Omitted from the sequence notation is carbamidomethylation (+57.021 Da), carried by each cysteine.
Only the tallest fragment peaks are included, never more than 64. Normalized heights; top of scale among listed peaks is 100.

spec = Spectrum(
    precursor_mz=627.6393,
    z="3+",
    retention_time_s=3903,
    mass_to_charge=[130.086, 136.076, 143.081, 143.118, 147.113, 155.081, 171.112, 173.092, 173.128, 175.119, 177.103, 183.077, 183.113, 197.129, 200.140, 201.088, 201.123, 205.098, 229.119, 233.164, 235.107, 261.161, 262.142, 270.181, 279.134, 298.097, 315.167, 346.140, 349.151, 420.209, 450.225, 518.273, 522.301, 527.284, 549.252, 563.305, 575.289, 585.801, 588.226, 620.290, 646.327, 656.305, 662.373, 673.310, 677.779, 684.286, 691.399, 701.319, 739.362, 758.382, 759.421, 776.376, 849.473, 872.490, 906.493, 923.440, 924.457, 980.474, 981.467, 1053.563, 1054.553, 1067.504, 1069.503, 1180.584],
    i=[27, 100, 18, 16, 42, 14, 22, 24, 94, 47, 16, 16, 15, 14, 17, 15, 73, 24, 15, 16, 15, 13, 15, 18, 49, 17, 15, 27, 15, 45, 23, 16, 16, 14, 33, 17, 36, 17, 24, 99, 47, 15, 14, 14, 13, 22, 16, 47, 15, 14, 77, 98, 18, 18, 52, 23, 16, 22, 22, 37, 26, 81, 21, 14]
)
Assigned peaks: 147.113: y1 +K; 420.209: y4 +GSE; 549.252: y5 +E; 620.290: y6 +A; 776.376: y8 +GV; 923.440: y9 +F; 980.474: y10 +G; 1067.504: y11 +S; 1180.584: y12 +I; 143.081: b2 +AA; 588.226: b6; 701.319: b7 +L; 130.086: y1-NH3; 173.092: y3-H2O++; 739.362: y15-NH3++; 684.286: b7-NH3; 315.167: int(SNL); 349.151: int(SGFG)
Interpretation: AAEDSNLISGFGVAEGSEK
Match probability: 0.99
Could also be: nothing close
Molecular formula: C79H125N21O32; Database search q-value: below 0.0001; From protein: AP2-associated protein kinase 1 (Aak1, Q3UHJ0); Protein's organism: Mus musculus; Observed mass: 1879.896 Da; Residues the ladder does not order: E3-N6, G12-V13, G16-E18

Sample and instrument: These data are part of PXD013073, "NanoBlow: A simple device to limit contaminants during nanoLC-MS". Sample species: Mus musculus. Conditions of this sample: material: brain tryptic digest; dose: 100 ng peptide injected. Digested with trypsin. These are HCD spectra acquired on Q Exactive.